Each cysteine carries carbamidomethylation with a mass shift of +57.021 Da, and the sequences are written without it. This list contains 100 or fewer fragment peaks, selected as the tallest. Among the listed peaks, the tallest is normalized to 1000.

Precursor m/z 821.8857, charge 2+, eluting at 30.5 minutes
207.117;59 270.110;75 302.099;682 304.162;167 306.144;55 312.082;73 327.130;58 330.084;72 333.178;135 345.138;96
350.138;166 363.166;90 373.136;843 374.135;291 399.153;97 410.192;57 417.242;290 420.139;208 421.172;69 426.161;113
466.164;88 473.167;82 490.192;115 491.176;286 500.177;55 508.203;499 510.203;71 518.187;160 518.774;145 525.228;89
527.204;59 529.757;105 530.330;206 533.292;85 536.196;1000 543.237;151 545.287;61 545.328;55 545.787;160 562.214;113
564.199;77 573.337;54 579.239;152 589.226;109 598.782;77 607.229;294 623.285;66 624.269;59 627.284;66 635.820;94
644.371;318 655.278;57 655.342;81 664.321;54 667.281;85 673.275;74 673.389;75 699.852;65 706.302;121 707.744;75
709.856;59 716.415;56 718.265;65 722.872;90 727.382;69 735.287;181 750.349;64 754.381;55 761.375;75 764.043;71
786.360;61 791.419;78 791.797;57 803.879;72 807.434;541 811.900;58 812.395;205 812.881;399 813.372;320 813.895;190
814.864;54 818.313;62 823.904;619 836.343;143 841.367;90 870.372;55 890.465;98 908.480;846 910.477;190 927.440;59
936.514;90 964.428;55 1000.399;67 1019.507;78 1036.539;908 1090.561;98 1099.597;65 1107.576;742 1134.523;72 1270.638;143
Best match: ADDAYAQTYNILER
Confidence in the match: possible
Alternative assignments: ADDAYAQTYNIIER [possible]
I/L variants: identical fragment masses.
Precursor neutral mass: 1641.757 Da
Ions assigned for the leading candidate: {"b3": 302.099, "y2": 304.162, "internal AYA": 306.144, "a4": 345.138, "internal YAQ": 363.166, "b4": 373.136, "y3": 417.242, "internal DAYA": 421.172, "a5": 508.203, "b5-18": 518.187, "y8^2": 518.774, "y4": 530.330, "b5": 536.196, "y9-18^2": 545.287, "y9-17^2": 545.787, "a6": 579.239, "b6-18": 589.226, "b6": 607.229, "y10^2": 635.820, "y5": 644.371, "b7-17": 718.265, "b7": 735.287, "y13^2": 786.360, "y6": 807.434, "precursor-18^2": 812.881, "precursor-17^2": 813.372, "b8": 836.343, "y7-18": 890.465, "y7": 908.480, "y8-17": 1019.507, "y8": 1036.539, "y9-17": 1090.561, "y9": 1107.576, "y10": 1270.638}

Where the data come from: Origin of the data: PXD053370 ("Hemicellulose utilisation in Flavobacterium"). The sample derives from Flavobacterium sp. F52. Experimental condition: strain: DSM2064 (UW101); material: whole cells; medium: minimal A medium with xyloglucan. Proteins were digested with trypsin. Measurements were performed with Orbitrap Fusion as the instrument.